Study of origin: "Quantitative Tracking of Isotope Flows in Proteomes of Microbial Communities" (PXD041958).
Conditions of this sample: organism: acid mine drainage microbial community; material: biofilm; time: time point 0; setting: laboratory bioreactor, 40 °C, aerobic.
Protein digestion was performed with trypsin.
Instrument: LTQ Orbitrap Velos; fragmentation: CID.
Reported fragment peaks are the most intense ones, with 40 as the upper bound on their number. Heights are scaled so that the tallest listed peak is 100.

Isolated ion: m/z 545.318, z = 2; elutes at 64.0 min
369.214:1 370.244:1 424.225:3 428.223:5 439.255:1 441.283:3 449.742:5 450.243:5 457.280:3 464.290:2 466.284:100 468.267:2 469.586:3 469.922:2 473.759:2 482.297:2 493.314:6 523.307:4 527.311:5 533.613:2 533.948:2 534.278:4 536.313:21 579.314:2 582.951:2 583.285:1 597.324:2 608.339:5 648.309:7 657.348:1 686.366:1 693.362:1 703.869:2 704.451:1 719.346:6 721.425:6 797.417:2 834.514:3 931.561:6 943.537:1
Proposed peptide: GTPLIDAFKK (0.99)
Modified residues: none
Elemental formula: C51H84N12O14
Matched intensity: 68%
Backbone bonds with an ion: 5 of 9
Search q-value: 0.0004
Order not fixed by the main ion series: G1-T2, A7-K10
Assigned peaks: {"369.21": "b4", "439.26": "int(PLID)", "457.28": "y8-H2O++", "464.29": "b5-H2O", "466.28": "y8++", "482.30": "b5", "493.31": "y4", "536.31": "precursor-H2O++", "579.31": "b6-H2O", "597.32": "b6", "608.34": "y5", "721.43": "y6", "797.42": "b8-H2O", "834.51": "y7", "931.56": "y8"}